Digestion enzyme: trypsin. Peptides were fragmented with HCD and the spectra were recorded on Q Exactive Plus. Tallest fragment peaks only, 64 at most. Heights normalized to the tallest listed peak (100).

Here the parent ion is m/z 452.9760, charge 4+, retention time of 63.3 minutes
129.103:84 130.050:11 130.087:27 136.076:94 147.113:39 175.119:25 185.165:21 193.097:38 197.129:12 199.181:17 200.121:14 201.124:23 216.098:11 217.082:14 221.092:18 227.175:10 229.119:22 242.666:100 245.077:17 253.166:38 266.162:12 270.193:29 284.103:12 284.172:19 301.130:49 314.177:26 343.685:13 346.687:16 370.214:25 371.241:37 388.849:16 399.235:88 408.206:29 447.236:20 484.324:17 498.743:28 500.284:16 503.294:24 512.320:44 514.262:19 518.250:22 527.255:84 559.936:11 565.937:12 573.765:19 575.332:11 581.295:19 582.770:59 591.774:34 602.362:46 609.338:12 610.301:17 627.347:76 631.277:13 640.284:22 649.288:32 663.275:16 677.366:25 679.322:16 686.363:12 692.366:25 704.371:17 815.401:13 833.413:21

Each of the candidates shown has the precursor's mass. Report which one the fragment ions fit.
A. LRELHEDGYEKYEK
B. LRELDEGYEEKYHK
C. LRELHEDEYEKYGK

(B)
The b and y ion matches total 8 for A, 17 for B and 8 for C.

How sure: very high, 99%
Peak assignments: 147.11 is y1, 284.17 is y2, 447.24 is y3, 575.33 is y4, 704.37 is y5, 833.41 is y6, 498.74 is y7^2, 527.26 is y8^2, 591.77 is y9^2, 649.29 is y10^2, 565.94 is y13^3, 270.19 is b2, 399.24 is b3, 200.12 is b3^2, 512.32 is b4, 627.35 is b5, 314.18 is b5^2, 129.10 is y1-H2O, 130.09 is y1-NH3, 266.16 is y2-H2O, 686.36 is y5-H2O, 343.69 is y5-H2O^2, 815.40 is y6-H2O, 408.21 is y6-H2O^2, 518.25 is y8-H2O^2, 582.77 is y9-H2O^2, 640.28 is y10-H2O^2, 253.17 is b2-NH3, 609.34 is b5-H2O, 371.24 is a3, 484.32 is a4, 193.10 is int GY-CO, 201.12 is int LD-CO, 217.08 is int DE-CO, 221.09 is int GY, 229.12 is int LD, 245.08 is int DE, 301.13 is int YH, 514.26 is int RELD, 136.08 is immonium Y